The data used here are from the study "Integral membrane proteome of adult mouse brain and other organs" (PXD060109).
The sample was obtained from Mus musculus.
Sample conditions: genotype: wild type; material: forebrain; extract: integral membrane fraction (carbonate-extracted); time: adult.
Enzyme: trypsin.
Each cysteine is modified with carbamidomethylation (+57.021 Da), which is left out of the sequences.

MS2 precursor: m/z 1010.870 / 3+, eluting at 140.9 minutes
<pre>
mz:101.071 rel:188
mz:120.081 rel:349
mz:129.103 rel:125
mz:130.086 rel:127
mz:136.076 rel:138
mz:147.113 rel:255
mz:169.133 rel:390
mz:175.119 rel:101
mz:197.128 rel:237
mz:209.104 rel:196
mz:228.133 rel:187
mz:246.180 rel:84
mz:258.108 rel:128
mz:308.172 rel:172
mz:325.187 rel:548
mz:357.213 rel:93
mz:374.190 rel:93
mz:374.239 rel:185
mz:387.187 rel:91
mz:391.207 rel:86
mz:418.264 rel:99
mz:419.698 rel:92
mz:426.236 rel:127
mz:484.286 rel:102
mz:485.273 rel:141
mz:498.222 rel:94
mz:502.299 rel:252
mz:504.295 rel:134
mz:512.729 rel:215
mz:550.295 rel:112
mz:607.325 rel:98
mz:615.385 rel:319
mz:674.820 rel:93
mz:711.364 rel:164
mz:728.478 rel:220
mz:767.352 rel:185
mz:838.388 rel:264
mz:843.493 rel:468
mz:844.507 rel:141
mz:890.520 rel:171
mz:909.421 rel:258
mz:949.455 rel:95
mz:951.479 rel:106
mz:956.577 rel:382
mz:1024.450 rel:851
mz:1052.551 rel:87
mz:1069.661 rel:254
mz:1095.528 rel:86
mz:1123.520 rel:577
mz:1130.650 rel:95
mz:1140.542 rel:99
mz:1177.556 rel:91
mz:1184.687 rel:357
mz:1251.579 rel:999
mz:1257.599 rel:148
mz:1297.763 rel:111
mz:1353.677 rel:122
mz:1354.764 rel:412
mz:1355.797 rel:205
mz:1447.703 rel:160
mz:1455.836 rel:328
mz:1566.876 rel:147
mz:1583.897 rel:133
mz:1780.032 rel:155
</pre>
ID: AHVT[Formyl]LGCAADVQPVQTGLDLLDILQQVK - 0.70
Measured neutral mass: 3029.588 Da
Annotation:
<pre>
mz:101.071 rel:188 label:imm. Q
mz:120.081 rel:349 label:?
mz:129.103 rel:125 label:y1-H2O
mz:130.086 rel:127 label:y1-NH3
mz:136.076 rel:138 label:?
mz:147.113 rel:255 label:y1
mz:169.133 rel:390 label:int PV-CO
mz:175.119 rel:101 label:?
mz:197.128 rel:237 label:int PV
mz:209.104 rel:196 label:b2
mz:228.133 rel:187 label:int VQ
mz:246.180 rel:84 label:y2
mz:258.108 rel:128 label:int AAD
mz:308.172 rel:172 label:b3
mz:325.187 rel:548 label:int VQP
mz:357.213 rel:93 label:y3-NH3
mz:374.190 rel:93 label:?
mz:374.239 rel:185 label:y3
mz:387.187 rel:91 label:int TGLD
mz:391.207 rel:86 label:?
mz:418.264 rel:99 label:?
mz:419.698 rel:92 label:b8++
mz:426.236 rel:127 label:int PVQT
mz:484.286 rel:102 label:y4-H2O
mz:485.273 rel:141 label:y4-NH3
mz:498.222 rel:94 label:?
mz:502.299 rel:252 label:y4
mz:504.295 rel:134 label:?
mz:512.729 rel:215 label:b10++
mz:550.295 rel:112 label:b5
mz:607.325 rel:98 label:b6
mz:615.385 rel:319 label:y5
mz:674.820 rel:93 label:b13++
mz:711.364 rel:164 label:?
mz:728.478 rel:220 label:?
mz:767.352 rel:185 label:b7
mz:838.388 rel:264 label:b8
mz:843.493 rel:468 label:y7
mz:844.507 rel:141 label:?
mz:890.520 rel:171 label:y16++
mz:909.421 rel:258 label:b9
mz:949.455 rel:95 label:?
mz:951.479 rel:106 label:?
mz:956.577 rel:382 label:y8
mz:1024.450 rel:851 label:b10
mz:1052.551 rel:87 label:?
mz:1069.661 rel:254 label:y9
mz:1095.528 rel:86 label:a11
mz:1123.520 rel:577 label:b11
mz:1130.650 rel:95 label:?
mz:1140.542 rel:99 label:?
mz:1177.556 rel:91 label:?
mz:1184.687 rel:357 label:y10
mz:1251.579 rel:999 label:b12
mz:1257.599 rel:148 label:?
mz:1297.763 rel:111 label:y11
mz:1353.677 rel:122 label:?
mz:1354.764 rel:412 label:?
mz:1355.797 rel:205 label:?
mz:1447.703 rel:160 label:b14
mz:1455.836 rel:328 label:y13
mz:1566.876 rel:147 label:y14-NH3
mz:1583.897 rel:133 label:y14
mz:1780.032 rel:155 label:y16
</pre>